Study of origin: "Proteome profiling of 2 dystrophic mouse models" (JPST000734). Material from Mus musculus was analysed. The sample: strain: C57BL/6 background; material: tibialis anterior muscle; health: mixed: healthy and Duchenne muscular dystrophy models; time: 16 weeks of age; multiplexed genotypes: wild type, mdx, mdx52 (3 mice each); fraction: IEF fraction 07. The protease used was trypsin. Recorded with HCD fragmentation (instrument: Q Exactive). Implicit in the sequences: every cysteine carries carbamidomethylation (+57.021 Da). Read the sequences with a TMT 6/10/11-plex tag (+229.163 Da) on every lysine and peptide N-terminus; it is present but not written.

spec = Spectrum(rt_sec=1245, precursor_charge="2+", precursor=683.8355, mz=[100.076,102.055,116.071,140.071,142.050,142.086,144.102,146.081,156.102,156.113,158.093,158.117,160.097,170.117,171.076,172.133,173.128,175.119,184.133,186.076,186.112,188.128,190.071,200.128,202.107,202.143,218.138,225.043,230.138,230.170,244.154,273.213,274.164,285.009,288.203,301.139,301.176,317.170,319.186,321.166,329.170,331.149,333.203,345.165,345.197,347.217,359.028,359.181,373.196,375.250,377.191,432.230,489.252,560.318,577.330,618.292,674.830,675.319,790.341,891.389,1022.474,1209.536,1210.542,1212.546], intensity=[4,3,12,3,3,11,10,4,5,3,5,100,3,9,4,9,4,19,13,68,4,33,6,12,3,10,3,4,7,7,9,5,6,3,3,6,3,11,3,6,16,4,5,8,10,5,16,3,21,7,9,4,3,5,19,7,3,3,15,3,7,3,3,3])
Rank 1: DSGEGDTTSLR
Estimated probability: 99%
Modified residues: only the fixed ones
Bond coverage: 9 of 10
Fragment assignments: 102.055 is immonium E, 158.093 is y(1)-NH3, 175.119 is y(1), 230.170 is tag ion, 288.203 is y(2), 345.197 is b(1), 432.230 is b(2), 489.252 is b(3), 577.330 is y(5), 618.292 is b(4), 674.830 is p-H2O++, 675.319 is b(5), 790.341 is b(6), 891.389 is b(7), 1022.474 is y(10)